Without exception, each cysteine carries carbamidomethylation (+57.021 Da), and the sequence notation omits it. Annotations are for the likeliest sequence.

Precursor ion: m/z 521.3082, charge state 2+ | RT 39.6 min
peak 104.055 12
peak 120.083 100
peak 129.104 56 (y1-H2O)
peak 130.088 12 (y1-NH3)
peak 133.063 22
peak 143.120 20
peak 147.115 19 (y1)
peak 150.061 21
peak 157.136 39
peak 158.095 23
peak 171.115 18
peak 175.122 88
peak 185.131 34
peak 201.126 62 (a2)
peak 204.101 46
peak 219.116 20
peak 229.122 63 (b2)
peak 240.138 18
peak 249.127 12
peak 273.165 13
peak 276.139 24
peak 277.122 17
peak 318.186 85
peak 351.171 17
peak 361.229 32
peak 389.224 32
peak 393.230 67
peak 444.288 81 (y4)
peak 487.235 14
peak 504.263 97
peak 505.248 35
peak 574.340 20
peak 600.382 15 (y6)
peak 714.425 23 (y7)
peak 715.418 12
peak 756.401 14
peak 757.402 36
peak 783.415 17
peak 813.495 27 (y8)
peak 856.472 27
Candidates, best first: {"VEVNGVPLSK": 0.99}
Modifications: none | Monoisotopic mass: 1040.5866 Da | Precursor error: +14.6 ppm | Cleavages seen: 5 of 9 | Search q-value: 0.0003 | Protein match: Pseudouridine synthase (rluB, A0A1D2LJ05) | Organism: Brochothrix thermosphacta

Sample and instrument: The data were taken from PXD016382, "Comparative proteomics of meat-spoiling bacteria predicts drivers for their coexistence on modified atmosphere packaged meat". Conditions of this sample: material: bacterial cells; medium: meat simulation medium; time: exponential growth phase. Digest: trypsin. Acquisition details: instrument Q Exactive HF-X, fragmentation HCD.